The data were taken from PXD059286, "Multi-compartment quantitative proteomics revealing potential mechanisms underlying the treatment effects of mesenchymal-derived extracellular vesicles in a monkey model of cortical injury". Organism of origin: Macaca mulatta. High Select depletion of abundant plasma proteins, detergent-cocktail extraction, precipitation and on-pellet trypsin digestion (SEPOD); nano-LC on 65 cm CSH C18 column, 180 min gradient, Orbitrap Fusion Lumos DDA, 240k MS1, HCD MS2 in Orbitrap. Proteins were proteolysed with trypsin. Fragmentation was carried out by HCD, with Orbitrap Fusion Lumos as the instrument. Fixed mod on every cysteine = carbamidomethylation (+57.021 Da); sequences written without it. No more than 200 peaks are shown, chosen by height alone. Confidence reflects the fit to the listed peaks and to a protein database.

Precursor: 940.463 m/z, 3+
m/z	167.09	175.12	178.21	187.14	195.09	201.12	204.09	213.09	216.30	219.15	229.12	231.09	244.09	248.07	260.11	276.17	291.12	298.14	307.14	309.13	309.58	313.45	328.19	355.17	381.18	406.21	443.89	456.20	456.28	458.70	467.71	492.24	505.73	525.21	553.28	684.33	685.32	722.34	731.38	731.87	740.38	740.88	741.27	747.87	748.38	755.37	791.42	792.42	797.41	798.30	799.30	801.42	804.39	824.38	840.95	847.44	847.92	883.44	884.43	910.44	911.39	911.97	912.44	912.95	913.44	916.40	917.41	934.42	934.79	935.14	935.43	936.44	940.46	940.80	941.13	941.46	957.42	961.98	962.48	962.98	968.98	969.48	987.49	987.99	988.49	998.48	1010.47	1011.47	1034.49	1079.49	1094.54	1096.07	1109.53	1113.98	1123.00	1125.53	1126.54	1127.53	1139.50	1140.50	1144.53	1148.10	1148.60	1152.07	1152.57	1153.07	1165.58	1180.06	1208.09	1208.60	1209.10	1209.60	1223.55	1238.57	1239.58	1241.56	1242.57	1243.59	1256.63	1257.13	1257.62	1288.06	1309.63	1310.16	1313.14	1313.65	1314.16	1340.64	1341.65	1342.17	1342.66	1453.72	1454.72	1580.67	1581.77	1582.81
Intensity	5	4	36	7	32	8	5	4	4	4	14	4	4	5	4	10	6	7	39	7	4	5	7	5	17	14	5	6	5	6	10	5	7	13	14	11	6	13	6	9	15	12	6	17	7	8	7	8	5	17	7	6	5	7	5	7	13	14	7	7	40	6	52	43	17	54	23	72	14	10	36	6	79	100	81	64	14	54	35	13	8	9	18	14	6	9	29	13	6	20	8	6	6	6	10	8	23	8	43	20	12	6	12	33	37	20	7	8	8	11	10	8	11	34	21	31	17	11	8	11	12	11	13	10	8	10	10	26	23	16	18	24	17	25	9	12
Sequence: HGNTDSEGIVEVKLVDQDKAMFVCK
ID confidence: very strong, 99%
Lower-ranked matches: none in contention
PTMs: only the fixed ones; Formula: C120H195N33O41S2; Theoretical neutral mass: 2818.3630 Da; Bonds covered: 20 of 24; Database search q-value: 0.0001; Precursor neutral mass: 2818.367 Da; Residues whose order the peaks leave open: H1-G2, T4-D5, S6-E7, C24-K25
Matched peaks: 307.14 -> y2 +CK, 406.21 -> y3 +V, 553.28 -> y4 +F, 684.33 -> y5 +M, 755.37 -> y6 +A, 883.44 -> y7 +K, 998.48 -> y8 +D, 1126.54 -> y9 +Q, 1241.56 -> y10 +D, 1340.64 -> y11 +V, 1453.72 -> y12 +L, 791.42 -> y13++ +K, 840.95 -> y14++ +V, 1148.10 -> y20++, 1313.14 -> y23++ +NTD, 195.09 -> b2 +HG, 309.13 -> b3 +N, 525.21 -> b5 +TD, 741.27 -> b7 +SE, 798.30 -> b8 +G, 911.39 -> b9 +I, 456.20 -> b9++, 1010.47 -> b10 +V, 505.73 -> b10++, 1139.50 -> b11 +E, 1238.57 -> b12 +V, 740.38 -> b14++ +KL, 847.44 -> b16++ +VD, 968.98 -> b18++ +QD, 1109.53 -> y9-NH3, 1223.55 -> y10-H2O, 1096.07 -> y19-NH3++, 291.12 -> b3-H2O, 731.38 -> b14-H2O++, 731.87 -> b14-NH3++, 1125.53 -> b21-NH3++, 167.09 -> a2, 934.79 -> p-NH3+++, 940.46 -> p+++, 201.12 -> VE-CO internal, 229.12 -> VE internal, 244.09 -> DQ internal, 260.11 -> VC internal, 328.19 -> VEV internal, 456.28 -> VEVK internal, 740.88 -> b14++ isotope, 799.30 -> b8 isotope, 884.43 -> y7 isotope, 940.80 -> p+++ isotope, 941.13 -> p+++ 2nd isotope, 941.46 -> p+++ 3rd isotope, 969.48 -> b18++ isotope, 1011.47 -> b10 isotope, 1140.50 -> b11 isotope, 1148.60 -> y20++ isotope, 1239.58 -> b12 isotope, 1242.57 -> y10 isotope, 1313.65 -> y23++ isotope, 1314.16 -> y23++ 2nd isotope, 1454.72 -> y12 isotope